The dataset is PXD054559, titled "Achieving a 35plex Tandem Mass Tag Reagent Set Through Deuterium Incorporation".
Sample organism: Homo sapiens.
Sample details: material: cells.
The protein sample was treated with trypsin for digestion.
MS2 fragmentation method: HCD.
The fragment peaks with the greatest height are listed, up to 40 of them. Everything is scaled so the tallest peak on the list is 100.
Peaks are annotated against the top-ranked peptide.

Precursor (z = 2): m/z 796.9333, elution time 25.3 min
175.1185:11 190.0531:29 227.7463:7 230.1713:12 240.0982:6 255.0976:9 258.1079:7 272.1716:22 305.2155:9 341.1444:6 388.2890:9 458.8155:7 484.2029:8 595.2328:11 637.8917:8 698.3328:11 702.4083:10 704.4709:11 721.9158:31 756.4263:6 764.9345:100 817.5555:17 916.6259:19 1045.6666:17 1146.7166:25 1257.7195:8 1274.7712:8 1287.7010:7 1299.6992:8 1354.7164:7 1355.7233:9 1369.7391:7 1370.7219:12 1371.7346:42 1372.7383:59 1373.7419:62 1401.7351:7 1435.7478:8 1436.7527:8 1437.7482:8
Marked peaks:
* 175.1185 = y1+
* 272.1716 = y2+
* 704.4709 = y3+
* 817.5555 = y4+
* 916.6259 = y5+
* 458.8155 = y5++
* 1045.6666 = y6+
* 1146.7166 = y7+
* 1274.7712 = y8+
* 637.8917 = y8++
* 702.4083 = y9++
* 190.0531 = b1+
* 255.0976 = b2-CH4SO+
* 484.2029 = b4-CH4SO+
* 1401.7351 = b9-NH3+
* 764.9345 = prec-CH4SO++
* 305.2155 = cleaved tag
Ranking:
* [Acetyl]-M[Oxidation]EQTEVLK[TMTpro]PR: 0.99
Mods: acetylation on the N-terminus, oxidation on M1 and a TMTpro tag on K8; Formula: C62[13C]7H118N16[15N]2O22S; Precursor error: -2.8 ppm; Intensity explained: 47%; Protein: Cysteine dioxygenase type 1 (CDO1, Q16878)